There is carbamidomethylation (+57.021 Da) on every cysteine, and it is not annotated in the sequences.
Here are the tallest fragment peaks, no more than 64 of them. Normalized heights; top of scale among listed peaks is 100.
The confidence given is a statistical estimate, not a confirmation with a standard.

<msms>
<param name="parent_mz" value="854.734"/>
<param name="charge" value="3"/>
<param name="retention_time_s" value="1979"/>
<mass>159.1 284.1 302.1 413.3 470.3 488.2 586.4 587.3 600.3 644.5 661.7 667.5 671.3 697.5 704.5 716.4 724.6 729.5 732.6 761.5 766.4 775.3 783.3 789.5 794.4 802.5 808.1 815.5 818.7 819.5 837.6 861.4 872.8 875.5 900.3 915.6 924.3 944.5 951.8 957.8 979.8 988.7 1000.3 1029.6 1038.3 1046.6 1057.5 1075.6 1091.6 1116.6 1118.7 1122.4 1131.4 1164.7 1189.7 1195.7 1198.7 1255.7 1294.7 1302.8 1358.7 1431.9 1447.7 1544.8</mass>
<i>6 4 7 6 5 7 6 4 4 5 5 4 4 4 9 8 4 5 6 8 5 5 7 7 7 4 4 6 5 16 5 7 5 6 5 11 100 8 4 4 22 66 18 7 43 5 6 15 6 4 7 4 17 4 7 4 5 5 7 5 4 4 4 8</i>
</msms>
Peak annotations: 159.1 is W immonium, 284.1 is b3-H2O, 302.1 is b3, 470.3 is b4-H2O, 488.2 is b4, 704.5 is y5, 716.4 is b6, 802.5 is y6-NH3, 819.5 is y6, 875.5 is y16²⁺, 924.3 is y17²⁺, 979.8 is y18-H2O²⁺, 988.7 is y18²⁺, 1038.3 is y19²⁺, 1116.6 is y9-H2O, 1131.4 is y20²⁺, 1195.7 is y21²⁺, 1447.7 is y13-NH3
Top hit: DGEWVEPIATSSGVSIDDCNRVR
Assignment confidence: very high
Modified residues: only the fixed ones; Molecular formula: C106H168N32O40S; Calculated monoisotopic mass: 2561.1816 Da; Matched intensity: 55%; Bonds covered: 8 of 22; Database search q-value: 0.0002; Order not fixed by the main ion series: D1-G2, I8-D17, C19-R23

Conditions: Conditions of this sample: run type: fraction series; organism: Candidatus Nanohaloarchaeum antarcticus with Halorubrum lacusprofundi (enrichment co-culture); material: cells (whole cell protein extract); extract: SDS-PAGE gel slice, in-gel trypsin digest; fraction: gel slice 95-175 kDa. Proteins were subjected to digestion with trypsin. For these measurements the instrument was Orbitrap Fusion Lumos. Fragment masses are of low resolution, good to about 0.5 m/z.